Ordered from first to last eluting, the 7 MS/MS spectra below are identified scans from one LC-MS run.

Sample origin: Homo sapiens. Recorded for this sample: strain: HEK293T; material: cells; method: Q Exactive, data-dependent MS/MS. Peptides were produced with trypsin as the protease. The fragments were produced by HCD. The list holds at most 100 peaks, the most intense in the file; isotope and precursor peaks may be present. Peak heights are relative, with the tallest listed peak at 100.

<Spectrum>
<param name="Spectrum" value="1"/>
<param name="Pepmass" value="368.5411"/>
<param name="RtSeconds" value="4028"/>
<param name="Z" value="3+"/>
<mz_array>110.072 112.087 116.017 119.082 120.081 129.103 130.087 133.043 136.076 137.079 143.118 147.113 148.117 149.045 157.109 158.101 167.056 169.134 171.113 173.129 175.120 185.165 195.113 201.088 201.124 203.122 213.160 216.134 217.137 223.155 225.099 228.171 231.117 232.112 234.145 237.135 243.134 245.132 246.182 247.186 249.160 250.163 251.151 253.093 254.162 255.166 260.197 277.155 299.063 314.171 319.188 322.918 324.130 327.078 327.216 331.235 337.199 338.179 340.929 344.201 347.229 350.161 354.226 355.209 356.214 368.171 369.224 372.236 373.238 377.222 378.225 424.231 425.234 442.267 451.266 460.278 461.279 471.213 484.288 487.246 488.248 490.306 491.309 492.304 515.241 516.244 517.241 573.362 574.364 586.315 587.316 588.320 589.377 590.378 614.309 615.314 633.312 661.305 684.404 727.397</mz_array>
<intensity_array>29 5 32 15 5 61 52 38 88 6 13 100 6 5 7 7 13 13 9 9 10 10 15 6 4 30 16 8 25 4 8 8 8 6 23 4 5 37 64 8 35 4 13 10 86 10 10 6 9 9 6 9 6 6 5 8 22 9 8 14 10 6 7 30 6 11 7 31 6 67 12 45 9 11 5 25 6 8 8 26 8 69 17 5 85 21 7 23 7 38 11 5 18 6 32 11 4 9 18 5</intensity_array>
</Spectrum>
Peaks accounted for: 112.087 is R-NH3 immonium, 129.103 is y1-H2O, 130.087 is y1-NH3, 133.043 is C(cam) immonium, 147.113 is y1, 148.117 is y1+i, 228.171 is y2-H2O, 237.135 is b2-NH3, 246.182 is y2, 247.186 is y2+i, 254.162 is b2, 255.166 is b2+i, 327.216 is a3, 337.199 is b3-H2O, 338.179 is b3-NH3, 344.201 is internal-VIM, 355.209 is b3, 356.214 is b3+i, 377.222 is y3, 378.225 is y3+i, 487.246 is a4, 488.248 is a4+i, 490.306 is y4, 491.309 is y4+i, 515.241 is b4, 516.244 is b4+i, 586.315 is a5, 587.316 is a5+i, 588.320 is a5+2i, 589.377 is y5, 590.378 is y5+i, 614.309 is b5, 615.314 is b5+i, 727.397 is b6
Matches:
* RPTC(cam)VIMVK, probability 99%
Explained intensity: 52%
Protein match: H/ACA ribonucleoprotein complex subunit 2 (NHP2, Q9NX24)

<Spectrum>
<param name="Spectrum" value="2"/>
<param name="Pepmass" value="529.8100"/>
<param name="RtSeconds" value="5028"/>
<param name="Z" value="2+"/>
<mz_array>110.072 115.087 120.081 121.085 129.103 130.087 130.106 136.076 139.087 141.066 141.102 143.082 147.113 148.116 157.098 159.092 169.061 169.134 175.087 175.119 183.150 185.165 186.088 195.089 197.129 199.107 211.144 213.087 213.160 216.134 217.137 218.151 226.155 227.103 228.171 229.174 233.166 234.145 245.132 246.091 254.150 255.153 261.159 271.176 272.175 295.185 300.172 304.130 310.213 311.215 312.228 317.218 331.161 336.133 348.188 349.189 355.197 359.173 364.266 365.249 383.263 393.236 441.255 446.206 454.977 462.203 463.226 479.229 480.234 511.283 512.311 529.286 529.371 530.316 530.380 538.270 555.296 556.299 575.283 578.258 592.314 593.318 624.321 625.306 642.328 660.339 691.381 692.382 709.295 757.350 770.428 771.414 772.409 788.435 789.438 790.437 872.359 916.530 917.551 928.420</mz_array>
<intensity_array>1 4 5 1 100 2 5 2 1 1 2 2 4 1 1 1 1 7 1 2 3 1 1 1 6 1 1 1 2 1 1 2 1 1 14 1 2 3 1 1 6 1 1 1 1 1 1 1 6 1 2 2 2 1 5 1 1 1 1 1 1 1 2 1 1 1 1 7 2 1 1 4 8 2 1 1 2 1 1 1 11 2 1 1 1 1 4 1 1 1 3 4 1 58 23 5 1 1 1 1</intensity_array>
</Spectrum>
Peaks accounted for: 115.087 is a1, 129.103 is y1-H2O, 130.087 is y1-NH3, 130.106 is y1-H2O+i, 143.082 is b1, 147.113 is y1, 148.116 is y1+i, 169.134 is internal-PV-CO, 185.165 is internal-VL-CO, 197.129 is internal-PV, 213.160 is internal-VL, 216.134 is y2-H2O, 217.137 is internal-LM-CO, 226.155 is internal-KP, 234.145 is y2, 245.132 is internal-LM, 246.091 is internal-MN, 254.150 is b2-NH3, 255.153 is b2-NH3+i, 271.176 is b2, 310.213 is internal-PVL, 311.215 is internal-PVL+i, 331.161 is y3-NH3, 348.188 is y3, 349.189 is y3+i, 359.173 is internal-LMN, 441.255 is internal-PVLM, 446.206 is internal-LMNS, 462.203 is y4-NH3, 479.229 is y4, 480.234 is y4+i, 555.296 is internal-PVLMN, 556.299 is internal-PVLMN+i, 575.283 is y5-NH3, 592.314 is y5, 593.318 is y5+i, 642.328 is internal-PVLMNS, 691.381 is y6, 692.382 is y6+i, 770.428 is y7-H2O, 771.414 is y7-NH3, 788.435 is y7, 789.438 is y7+i, 790.437 is y7+2i, 916.530 is y8
Matches:
* (carb)-VKPVLMNSK, probability 90%
Explained intensity: 79%
Protein match: Epidermal growth factor receptor substrate 15-like 1 (EPS15L1, Q9UBC2)

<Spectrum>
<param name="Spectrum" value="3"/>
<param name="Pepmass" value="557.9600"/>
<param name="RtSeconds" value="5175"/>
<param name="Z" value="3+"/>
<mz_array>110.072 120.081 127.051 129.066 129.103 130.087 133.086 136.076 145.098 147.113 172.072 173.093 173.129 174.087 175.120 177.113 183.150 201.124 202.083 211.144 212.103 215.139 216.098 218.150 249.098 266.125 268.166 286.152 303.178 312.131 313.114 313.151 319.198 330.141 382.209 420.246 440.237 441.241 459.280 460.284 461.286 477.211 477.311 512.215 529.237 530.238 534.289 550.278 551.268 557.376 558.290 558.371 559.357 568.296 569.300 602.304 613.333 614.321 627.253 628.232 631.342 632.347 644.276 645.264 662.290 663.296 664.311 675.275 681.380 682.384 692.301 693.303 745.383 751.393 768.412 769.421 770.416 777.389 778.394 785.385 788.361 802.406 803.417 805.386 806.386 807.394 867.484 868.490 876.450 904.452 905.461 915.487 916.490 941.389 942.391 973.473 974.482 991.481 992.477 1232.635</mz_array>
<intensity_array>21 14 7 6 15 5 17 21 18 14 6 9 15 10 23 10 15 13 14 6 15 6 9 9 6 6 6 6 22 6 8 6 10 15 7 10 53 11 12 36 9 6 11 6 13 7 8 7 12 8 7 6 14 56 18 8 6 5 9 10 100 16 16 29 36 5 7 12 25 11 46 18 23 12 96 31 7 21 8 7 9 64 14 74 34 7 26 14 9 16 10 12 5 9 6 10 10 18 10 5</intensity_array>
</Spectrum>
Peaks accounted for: 110.072 is H immonium, 136.076 is Y immonium, 173.129 is internal-SL-CO, 175.120 is y1, 201.124 is internal-SL, 266.125 is internal-QH, 286.152 is y2-NH3, 303.178 is y2, 440.237 is y3, 441.241 is y3+i, 512.215 is b4-NH3, 529.237 is b4, 530.238 is b4+i, 551.268 is y4-NH3, 568.296 is y4, 569.300 is y4+i, 664.311 is a5, 675.275 is b5-NH3, 681.380 is y5, 682.384 is y5+i, 692.301 is b5, 693.303 is b5+i, 751.393 is y6-NH3, 768.412 is y6, 769.421 is y6+i, 777.389 is a6, 778.394 is a6+i, 788.361 is b6-NH3, 805.386 is b6, 806.386 is b6+i, 807.394 is b6+2i, 867.484 is y7, 868.490 is y7+i, 904.452 is b7, 905.461 is b7+i, 973.473 is b8-H2O, 974.482 is b8-H2O+i, 991.481 is b8, 992.477 is b8+i, 1232.635 is b10
Matches:
* QERDYLVSLQHQR, probability 99%
Explained intensity: 51%
Protein match: TRAF2 and NCK-interacting protein kinase (TNIK, Q9UKE5)

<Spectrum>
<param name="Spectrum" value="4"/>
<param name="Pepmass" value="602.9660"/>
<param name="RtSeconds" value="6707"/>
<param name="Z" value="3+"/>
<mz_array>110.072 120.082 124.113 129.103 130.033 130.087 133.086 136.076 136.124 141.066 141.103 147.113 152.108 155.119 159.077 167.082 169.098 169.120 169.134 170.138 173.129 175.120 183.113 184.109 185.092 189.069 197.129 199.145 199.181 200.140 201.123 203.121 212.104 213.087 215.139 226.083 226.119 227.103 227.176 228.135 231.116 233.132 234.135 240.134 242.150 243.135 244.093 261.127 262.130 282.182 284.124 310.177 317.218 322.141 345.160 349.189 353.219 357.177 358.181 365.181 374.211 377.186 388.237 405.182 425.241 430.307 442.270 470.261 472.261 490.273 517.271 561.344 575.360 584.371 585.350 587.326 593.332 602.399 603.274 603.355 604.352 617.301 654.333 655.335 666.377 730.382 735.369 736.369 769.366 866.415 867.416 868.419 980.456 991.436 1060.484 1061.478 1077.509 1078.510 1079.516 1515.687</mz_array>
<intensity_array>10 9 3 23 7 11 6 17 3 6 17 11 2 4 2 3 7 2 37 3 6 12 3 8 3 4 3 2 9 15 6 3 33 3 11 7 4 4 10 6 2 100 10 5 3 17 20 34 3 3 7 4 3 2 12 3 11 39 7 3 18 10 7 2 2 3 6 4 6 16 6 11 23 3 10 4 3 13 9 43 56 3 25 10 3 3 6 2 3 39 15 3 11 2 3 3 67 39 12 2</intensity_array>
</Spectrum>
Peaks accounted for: 110.072 is H immonium, 175.120 is y1, 197.129 is b2-CH4SO, 233.132 is a2, 234.135 is a2+i, 261.127 is b2, 262.130 is b2+i, 357.177 is internal-LEN, 358.181 is internal-LEN+i, 374.211 is b3, 470.261 is internal-ILEN, 517.271 is y4, 617.301 is b5, 654.333 is y5, 655.335 is y5+i, 730.382 is b6, 769.366 is y6, 866.415 is y7, 867.416 is y7+i, 868.419 is y7+2i, 980.456 is y8, 1060.484 is y9-NH3, 1061.478 is y9-NH3+i, 1077.509 is y9, 1078.510 is y9+i, 1079.516 is y9+2i
Matches:
* M(ox)ILENIPNPDHEVNR, probability 99%
Explained intensity: 43%
Protein match: N-alpha-acetyltransferase 35, NatC auxiliary subunit (NAA35, Q5VZE5)

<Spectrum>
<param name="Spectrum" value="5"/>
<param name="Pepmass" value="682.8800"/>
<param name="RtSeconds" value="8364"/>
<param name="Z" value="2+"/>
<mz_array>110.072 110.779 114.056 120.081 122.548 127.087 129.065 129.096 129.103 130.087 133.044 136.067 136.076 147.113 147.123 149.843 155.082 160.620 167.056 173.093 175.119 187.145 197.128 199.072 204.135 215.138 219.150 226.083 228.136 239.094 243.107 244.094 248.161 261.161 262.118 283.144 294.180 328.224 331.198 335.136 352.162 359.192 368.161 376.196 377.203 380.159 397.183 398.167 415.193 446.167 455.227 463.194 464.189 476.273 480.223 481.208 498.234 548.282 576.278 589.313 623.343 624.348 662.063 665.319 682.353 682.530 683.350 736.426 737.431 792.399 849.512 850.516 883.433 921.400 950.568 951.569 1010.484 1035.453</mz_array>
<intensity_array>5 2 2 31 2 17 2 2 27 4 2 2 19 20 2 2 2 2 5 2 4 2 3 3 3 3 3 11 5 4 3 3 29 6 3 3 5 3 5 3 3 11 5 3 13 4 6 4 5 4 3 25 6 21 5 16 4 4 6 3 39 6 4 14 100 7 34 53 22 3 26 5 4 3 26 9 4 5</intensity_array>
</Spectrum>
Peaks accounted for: 120.081 is F immonium, 129.103 is y1-H2O, 130.087 is y1-NH3, 147.113 is y1, 187.145 is internal-TI-CO, 197.128 is internal-TI-H2O, 215.138 is internal-TI, 226.083 is b2-H2O, 244.094 is b2, 248.161 is y2, 261.161 is internal-IF, 328.224 is internal-TII, 359.192 is y3-H2O, 377.203 is y3, 397.183 is b3-H2O, 398.167 is b3-NH3, 415.193 is b3, 476.273 is y4, 498.234 is b4-H2O, 623.343 is y5, 624.348 is y5+i, 736.426 is y6, 737.431 is y6+i, 849.512 is y7, 850.516 is y7+i, 950.568 is y8, 951.569 is y8+i
Matches:
* ENK(carb)TIIFVETK, probability 85%
Explained intensity: 51%
Protein match: Probable ATP-dependent RNA helicase DDX17 (DDX17, Q92841)

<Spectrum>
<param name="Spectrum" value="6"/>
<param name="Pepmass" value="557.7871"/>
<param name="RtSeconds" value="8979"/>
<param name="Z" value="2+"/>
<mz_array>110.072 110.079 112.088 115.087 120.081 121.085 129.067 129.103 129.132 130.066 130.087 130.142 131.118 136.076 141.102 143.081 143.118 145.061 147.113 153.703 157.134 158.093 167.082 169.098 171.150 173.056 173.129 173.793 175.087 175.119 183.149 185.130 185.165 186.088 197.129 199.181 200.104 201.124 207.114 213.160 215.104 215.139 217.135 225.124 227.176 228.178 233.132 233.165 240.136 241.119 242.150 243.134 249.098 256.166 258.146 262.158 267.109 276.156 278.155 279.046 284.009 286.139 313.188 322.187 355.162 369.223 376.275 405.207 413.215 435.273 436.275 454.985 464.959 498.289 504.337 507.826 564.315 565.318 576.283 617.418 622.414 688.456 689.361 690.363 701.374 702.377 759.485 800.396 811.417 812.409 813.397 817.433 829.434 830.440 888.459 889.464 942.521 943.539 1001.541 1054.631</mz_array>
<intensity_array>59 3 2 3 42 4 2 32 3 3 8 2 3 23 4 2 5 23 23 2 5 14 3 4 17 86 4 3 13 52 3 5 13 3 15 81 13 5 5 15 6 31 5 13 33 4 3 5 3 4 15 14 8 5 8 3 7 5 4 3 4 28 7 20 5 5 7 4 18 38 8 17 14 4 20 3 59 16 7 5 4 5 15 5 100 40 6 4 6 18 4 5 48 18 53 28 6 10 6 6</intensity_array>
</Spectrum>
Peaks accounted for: 110.072 is H immonium, 112.088 is R-NH3 immonium, 120.081 is F immonium, 121.085 is F immonium+i, 145.061 is a1, 158.093 is y1-NH3, 173.056 is b1, 175.119 is y1, 215.139 is internal-EL-CO, 225.124 is internal-EL-H2O, 242.150 is internal-LQ, 243.134 is internal-EL, 249.098 is internal-HE-H2O, 258.146 is a2, 267.109 is internal-HE, 286.139 is b2, 322.187 is y2, 435.273 is y3, 436.275 is y3+i, 564.315 is y4, 565.318 is y4+i, 701.374 is y5, 702.377 is y5+i, 811.417 is y6-H2O, 812.409 is y6-NH3, 829.434 is y6, 830.440 is y6+i, 942.521 is y7
Matches:
* (carb)-ELQHELFR, probability 99%
Explained intensity: 53%
Protein match: Kinesin-like protein KIF14 (KIF14, Q15058)

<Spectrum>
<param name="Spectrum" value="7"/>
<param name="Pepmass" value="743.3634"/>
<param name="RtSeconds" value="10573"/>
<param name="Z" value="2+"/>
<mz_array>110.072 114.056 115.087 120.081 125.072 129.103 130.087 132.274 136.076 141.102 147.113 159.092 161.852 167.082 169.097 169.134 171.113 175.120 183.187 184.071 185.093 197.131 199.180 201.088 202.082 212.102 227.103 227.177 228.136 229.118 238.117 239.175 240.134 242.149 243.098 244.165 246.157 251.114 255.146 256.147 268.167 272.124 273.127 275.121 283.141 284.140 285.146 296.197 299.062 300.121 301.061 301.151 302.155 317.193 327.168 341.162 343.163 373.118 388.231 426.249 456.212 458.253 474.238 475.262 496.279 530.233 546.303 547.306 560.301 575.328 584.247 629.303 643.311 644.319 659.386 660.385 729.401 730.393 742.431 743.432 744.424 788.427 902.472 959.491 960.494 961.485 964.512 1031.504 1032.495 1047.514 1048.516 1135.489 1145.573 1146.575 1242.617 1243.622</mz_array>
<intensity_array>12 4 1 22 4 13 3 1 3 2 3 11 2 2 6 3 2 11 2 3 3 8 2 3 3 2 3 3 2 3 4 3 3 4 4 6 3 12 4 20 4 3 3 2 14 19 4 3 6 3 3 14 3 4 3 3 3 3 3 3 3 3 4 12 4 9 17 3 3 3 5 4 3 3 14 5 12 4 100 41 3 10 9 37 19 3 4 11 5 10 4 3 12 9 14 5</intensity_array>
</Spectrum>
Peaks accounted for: 159.092 is W immonium, 175.120 is y1, 246.157 is y2, 301.151 is internal-ASAA, 302.155 is internal-ASAA+i, 317.193 is y3, 341.162 is internal-PWG, 388.231 is y4, 475.262 is y5, 546.303 is y6, 547.306 is y6+i, 584.247 is b5, 659.386 is y7, 660.385 is y7+i, 788.427 is y8, 902.472 is y9, 959.491 is y10, 960.494 is y10+i, 1145.573 is y11, 1146.575 is y11+i, 1242.617 is y12, 1243.622 is y12+i
Matches:
* (carb)-AEPWGNELASAAAR, probability 90%
Explained intensity: 31%
Protein match: Cyclin-dependent kinase 4 inhibitor C (CDKN2C, P42773)